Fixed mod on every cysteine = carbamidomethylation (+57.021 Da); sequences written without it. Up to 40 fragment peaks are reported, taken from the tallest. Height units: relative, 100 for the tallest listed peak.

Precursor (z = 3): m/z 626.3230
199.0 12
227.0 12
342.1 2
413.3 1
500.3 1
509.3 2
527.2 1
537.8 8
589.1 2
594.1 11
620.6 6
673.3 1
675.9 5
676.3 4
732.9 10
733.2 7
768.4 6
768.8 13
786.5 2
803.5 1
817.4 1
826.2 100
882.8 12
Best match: ILDANYIGEEHYNVAR
Probability: 99%
Modified residues: none
Theoretical neutral mass: 1875.9115 Da
Mass error: +19.0 ppm
Intensity explained: 88%
Bonds covered: 7 of 15
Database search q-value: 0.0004
From protein: ATP synthase subunit beta (atpD, S7TQ28)
Protein's organism: Desulfococcus multivorans
Labelled peaks: {"199.0": "a2", "227.0": "b2", "342.1": "b3", "413.3": "b4", "527.2": "b5", "537.8": "y9++", "594.1": "y10++", "620.6": "precursor-H2O+++", "675.9": "y11++", "732.9": "y12++", "768.8": "y13++", "803.5": "b7", "826.2": "y14++", "882.8": "y15++"}

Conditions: The sample was sourced from Desulfococcus multivorans DSM 2059. Experimental condition: strain: 1be1 (DSM 2059); material: cells; extract: whole-cell lysate, tryptic digest (soluble proteins, shotgun). Peptides were generated by digestion with trypsin. Data were collected on Bruker Daltonics amaZon series. MS2 resolution: low (0.5 m/z tolerance).